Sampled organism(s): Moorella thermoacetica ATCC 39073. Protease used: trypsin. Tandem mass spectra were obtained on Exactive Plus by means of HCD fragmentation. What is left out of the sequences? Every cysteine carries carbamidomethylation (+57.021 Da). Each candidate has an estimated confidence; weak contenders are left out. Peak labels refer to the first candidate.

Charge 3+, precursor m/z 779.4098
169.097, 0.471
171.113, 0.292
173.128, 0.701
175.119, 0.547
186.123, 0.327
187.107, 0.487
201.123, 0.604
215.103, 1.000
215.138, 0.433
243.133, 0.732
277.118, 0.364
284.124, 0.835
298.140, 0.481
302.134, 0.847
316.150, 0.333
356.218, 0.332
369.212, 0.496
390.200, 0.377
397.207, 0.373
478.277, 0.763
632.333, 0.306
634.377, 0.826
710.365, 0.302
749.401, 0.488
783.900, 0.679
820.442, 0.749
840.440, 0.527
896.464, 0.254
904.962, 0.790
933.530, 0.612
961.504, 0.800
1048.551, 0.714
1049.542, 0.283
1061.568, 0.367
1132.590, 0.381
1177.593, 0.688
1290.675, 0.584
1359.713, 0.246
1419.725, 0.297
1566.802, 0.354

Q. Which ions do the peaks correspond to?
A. {"478.277": "y4+", "634.377": "y5+", "749.401": "y6+", "820.442": "y7+", "933.530": "y8+", "1048.551": "y9+", "1177.593": "y10+", "1290.675": "y11+", "1419.725": "y12+", "710.365": "y12++", "1566.802": "y13+", "783.900": "y13++", "840.440": "y14++", "904.962": "y15++", "961.504": "y16++", "1061.568": "y18++", "215.103": "b2+", "302.134": "b3+", "284.124": "b3-H2O+", "397.207": "b4-H2O+", "187.107": "a2+", "173.128": "SL-CO internal", "201.123": "SL internal", "215.138": "LE-CO internal", "243.133": "LE internal", "277.118": "FE internal", "298.140": "DSL-H2O internal", "316.150": "DSL internal", "356.218": "LLE internal", "390.200": "ELF internal"}

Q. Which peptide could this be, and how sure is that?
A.
1. VDSLLELFELEDLADRPPHK (very high)

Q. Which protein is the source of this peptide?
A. ABC transporter related protein (Moth_1861, Q2RHC8), residues 127 to 146; number of other genes with the same peptide: 1.

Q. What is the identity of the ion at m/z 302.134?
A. The ion b3+ accounts for m/z 302.134: the first 3 residues (VDS), charge 1+.